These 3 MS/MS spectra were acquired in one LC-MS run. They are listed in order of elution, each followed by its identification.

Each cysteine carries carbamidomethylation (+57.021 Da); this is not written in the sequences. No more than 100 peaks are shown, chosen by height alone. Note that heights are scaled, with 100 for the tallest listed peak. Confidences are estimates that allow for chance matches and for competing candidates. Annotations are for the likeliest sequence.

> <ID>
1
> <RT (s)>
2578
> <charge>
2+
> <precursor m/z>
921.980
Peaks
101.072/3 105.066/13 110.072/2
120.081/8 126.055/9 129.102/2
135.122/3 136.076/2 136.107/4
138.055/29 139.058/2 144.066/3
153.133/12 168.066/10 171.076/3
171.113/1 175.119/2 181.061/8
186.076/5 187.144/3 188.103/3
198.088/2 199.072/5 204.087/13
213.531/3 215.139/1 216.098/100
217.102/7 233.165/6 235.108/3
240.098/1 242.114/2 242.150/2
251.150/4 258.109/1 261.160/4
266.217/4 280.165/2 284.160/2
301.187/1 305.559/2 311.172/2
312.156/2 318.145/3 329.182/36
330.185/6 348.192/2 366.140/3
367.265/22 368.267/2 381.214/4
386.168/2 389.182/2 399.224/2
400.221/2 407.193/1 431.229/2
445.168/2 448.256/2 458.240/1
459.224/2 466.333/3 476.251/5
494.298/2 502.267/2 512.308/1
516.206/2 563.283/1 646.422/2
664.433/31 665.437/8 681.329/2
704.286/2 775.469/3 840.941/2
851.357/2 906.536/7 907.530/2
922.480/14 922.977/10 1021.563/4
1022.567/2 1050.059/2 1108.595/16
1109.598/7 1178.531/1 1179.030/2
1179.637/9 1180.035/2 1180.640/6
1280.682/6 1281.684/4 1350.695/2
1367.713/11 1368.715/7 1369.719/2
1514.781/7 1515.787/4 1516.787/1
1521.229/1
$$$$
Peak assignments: [(153.13, "y(1)"), (266.22, "y(2)"), (367.27, "y(3)"), (466.33, "y(4)"), (664.43, "y(6)"), (906.54, "y(8)"), (1021.56, "y(9)"), (1108.60, "y(10)"), (1179.64, "y(11)"), (1280.68, "y(12)"), (1367.71, "y(13)"), (1514.78, "y(14)"), (216.10, "b(2)"), (329.18, "b(3)"), (476.25, "b(4)"), (563.28, "b(5)"), (135.12, "y(1)-H2O"), (136.11, "y(1)-NH3"), (646.42, "y(6)-H2O"), (775.47, "y(7)-NH3"), (1350.70, "y(13)-NH3"), (198.09, "b(2)-H2O"), (199.07, "b(2)-NH3"), (311.17, "b(3)-H2O"), (312.16, "b(3)-NH3"), (458.24, "b(4)-H2O"), (459.22, "b(4)-NH3"), (188.10, "a(2)"), (301.19, "a(3)"), (448.26, "a(4)"), (187.14, "TI-CO internal"), (215.14, "TI internal"), (233.17, "IF-CO internal"), (235.11, "FS internal"), (242.15, "QI internal"), (261.16, "IF internal"), (348.19, "IFS internal"), (399.22, "PTVT internal"), (407.19, "FSTA internal"), (445.17, "SDNQ internal"), (512.31, "PTVTI internal"), (101.07, "imm(Q)"), (120.08, "imm(F)"), (217.10, "b(2) 13C"), (330.19, "b(3) 13C"), (368.27, "y(3) 13C"), (665.44, "y(6) 13C"), (1022.57, "y(9) 13C"), (1109.60, "y(10) 13C"), (1180.64, "y(11) 13C"), (1281.68, "y(12) 13C"), (1368.72, "y(13) 13C"), (1369.72, "y(13) 13C2"), (1515.79, "y(14) 13C"), (1516.79, "y(14) 13C2")]
Ranked matches: {"SQIFSTASDNQPTVTIK(+6)": 0.99}

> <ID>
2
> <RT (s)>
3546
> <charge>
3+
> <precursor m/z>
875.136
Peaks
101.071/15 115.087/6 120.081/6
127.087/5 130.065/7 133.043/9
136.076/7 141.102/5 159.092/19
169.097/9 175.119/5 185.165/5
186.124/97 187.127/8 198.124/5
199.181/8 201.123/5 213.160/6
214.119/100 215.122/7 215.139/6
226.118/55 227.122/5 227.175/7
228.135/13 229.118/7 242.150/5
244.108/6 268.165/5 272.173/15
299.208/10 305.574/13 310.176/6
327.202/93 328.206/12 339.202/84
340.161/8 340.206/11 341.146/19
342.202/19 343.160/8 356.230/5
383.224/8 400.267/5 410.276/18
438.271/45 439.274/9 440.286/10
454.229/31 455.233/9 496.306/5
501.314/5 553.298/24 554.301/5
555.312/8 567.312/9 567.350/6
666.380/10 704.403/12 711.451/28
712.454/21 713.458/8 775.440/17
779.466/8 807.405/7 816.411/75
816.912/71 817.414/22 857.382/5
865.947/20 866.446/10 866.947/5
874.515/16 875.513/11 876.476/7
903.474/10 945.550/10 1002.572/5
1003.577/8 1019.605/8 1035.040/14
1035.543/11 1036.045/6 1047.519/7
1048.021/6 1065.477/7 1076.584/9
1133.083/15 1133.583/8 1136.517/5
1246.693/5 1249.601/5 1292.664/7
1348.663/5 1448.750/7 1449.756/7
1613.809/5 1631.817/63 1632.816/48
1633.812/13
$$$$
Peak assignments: [(383.22, "y(3)"), (496.31, "y(4)"), (567.35, "y(5)"), (704.40, "y(6)"), (775.44, "y(7)"), (945.55, "y(9)"), (1076.58, "y(10)"), (1292.66, "y(12)"), (1631.82, "y(17)"), (816.41, "y(17)++"), (865.95, "y(18)++"), (1035.04, "y(21)++"), (214.12, "b(2)"), (327.20, "b(3)"), (440.29, "b(4)"), (555.31, "b(5)"), (1613.81, "y(17)-H2O"), (807.41, "y(17)-H2O++"), (310.18, "b(3)-NH3"), (186.12, "a(2)"), (299.21, "a(3)"), (185.17, "VL-CO internal"), (198.12, "PQ-CO internal"), (199.18, "LL-CO internal"), (201.12, "LD-CO internal"), (213.16, "VL internal"), (215.14, "LT internal"), (226.12, "PQ internal"), (227.18, "LL internal"), (229.12, "LD internal"), (242.15, "QL internal"), (339.20, "PQL internal"), (340.16, "PGGGA internal"), (341.15, "DPQ internal"), (342.20, "LLD internal"), (438.27, "PQLV internal"), (454.23, "LDPQ internal"), (101.07, "imm(Q)"), (187.13, "a(2) 13C"), (215.12, "b(2) 13C"), (227.12, "PQ internal 13C"), (328.21, "b(3) 13C"), (340.21, "PQL internal 13C"), (439.27, "PQLV internal 13C"), (455.23, "LDPQ internal 13C"), (816.91, "y(17)++ 13C"), (817.41, "y(17)++ 13C2"), (866.45, "y(18)++ 13C"), (866.95, "y(18)++ 13C2"), (1035.54, "y(21)++ 13C"), (1036.05, "y(21)++ 13C2"), (1632.82, "y(17) 13C"), (1633.81, "y(17) 13C2")]
Ranked matches: {"NVLLDPQLVPGGGASEMAVAHALTEK(+6)": 0.99}

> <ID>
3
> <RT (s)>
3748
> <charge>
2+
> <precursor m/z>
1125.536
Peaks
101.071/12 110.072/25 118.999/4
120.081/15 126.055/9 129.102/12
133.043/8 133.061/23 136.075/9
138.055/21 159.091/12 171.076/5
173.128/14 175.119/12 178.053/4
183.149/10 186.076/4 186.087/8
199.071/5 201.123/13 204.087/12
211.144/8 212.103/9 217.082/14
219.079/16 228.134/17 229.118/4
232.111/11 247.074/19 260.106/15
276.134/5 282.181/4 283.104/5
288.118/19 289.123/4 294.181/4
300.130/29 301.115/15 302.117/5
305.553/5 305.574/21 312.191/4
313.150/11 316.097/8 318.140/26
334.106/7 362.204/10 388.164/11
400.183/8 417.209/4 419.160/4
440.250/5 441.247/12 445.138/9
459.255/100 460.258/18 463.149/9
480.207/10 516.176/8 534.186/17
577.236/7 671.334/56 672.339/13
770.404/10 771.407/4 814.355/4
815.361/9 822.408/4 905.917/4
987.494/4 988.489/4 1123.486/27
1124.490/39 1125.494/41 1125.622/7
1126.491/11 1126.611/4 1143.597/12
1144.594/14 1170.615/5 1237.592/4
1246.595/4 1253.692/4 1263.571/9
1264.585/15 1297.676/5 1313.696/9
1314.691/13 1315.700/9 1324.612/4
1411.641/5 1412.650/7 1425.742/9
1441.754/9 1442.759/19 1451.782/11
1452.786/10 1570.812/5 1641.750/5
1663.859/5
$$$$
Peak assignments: [(133.06, "y(1)"), (318.14, "y(3)"), (417.21, "y(4)"), (577.24, "y(5)"), (987.49, "y(9)"), (1143.60, "y(10)"), (1313.70, "y(12)"), (1441.75, "y(14)"), (247.07, "b(2)"), (334.11, "b(3)"), (463.15, "b(4)"), (534.19, "b(5)"), (1263.57, "b(12)"), (300.13, "y(3)-H2O"), (301.12, "y(3)-NH3"), (400.18, "y(4)-NH3"), (316.10, "b(3)-H2O"), (445.14, "b(4)-H2O"), (516.18, "b(5)-H2O"), (219.08, "a(2)"), (186.09, "GAG internal"), (288.12, "SEA internal"), (388.16, "CVQ internal"), (419.16, "MSEA internal"), (101.07, "imm(Q)"), (120.08, "imm(F)"), (133.04, "imm(C(cam))"), (289.12, "SEA internal 13C"), (302.12, "y(3)-NH3 13C"), (988.49, "y(9) 13C"), (1144.59, "y(10) 13C"), (1314.69, "y(12) 13C"), (1315.70, "y(12) 13C2")]
Ranked matches: {"DMSEAFQGAGIRPSLLCVQGN": 0.99}

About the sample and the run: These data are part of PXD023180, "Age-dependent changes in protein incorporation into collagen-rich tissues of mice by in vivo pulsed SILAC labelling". Sample origin: Mus musculus. Sample details: treatment: pulsed SILAC heavy lysine diet. Digestion protease: trypsin. The peptide ions were fragmented by HCD.